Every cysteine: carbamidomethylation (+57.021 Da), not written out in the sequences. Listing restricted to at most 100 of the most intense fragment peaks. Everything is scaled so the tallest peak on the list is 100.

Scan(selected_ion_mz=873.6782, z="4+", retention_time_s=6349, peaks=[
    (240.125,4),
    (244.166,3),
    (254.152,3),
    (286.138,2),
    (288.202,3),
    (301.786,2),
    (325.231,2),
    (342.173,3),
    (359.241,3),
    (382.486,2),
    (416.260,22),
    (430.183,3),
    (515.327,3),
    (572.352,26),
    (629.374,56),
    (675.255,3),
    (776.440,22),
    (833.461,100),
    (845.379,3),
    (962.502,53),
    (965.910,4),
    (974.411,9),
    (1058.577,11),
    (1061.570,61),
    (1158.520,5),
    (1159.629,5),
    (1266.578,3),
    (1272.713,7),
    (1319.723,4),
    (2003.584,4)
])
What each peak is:
| m/z | ion |
|---|---|
| 288.202 | y2 |
| 359.241 | y3 |
| 416.260 | y4 |
| 515.327 | y5 |
| 572.352 | y6 |
| 629.374 | y7 |
| 776.440 | y8 |
| 833.461 | y9 |
| 962.502 | y10 |
| 1061.570 | y11 |
| 342.173 | b5 |
| 845.379 | b8 |
| 974.411 | b9 |
| 965.910 | b19-NH3^2 |
| 286.138 | int. VEG |
Rank 1: GLGGGMWWESSADKEGPDSLIGTVVEGFGGVGALR
Reliability: fairly confident
Not ruled out: none found
PTMs: none
Chemical formula: C154H235N41O50S
Error: +0.3 ppm
Cleavages seen: 13 of 34
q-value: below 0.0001
Protein: chitinase (SMACR_06074, A0A8S8ZG41)
Protein positions: 471-505
Protein's organism: Sordaria macrospora
Residues whose order the peaks leave open: G1-G5, M6-W8, S10-V24, L34-R35

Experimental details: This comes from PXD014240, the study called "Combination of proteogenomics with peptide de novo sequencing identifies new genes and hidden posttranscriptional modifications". The sample analysed here came from Sordaria macrospora. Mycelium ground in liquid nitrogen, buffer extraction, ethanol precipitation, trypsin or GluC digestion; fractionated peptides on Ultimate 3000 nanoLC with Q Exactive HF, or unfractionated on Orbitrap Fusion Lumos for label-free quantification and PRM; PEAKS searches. Recorded for this sample: strain: R19027 (wild type); genotype: wild type; genome: PRJNA391581; material: mycelium; time: 7 days; medium: BMM liquid medium; method: trypsin digestion, pH 8. Protein digestion was performed with trypsin.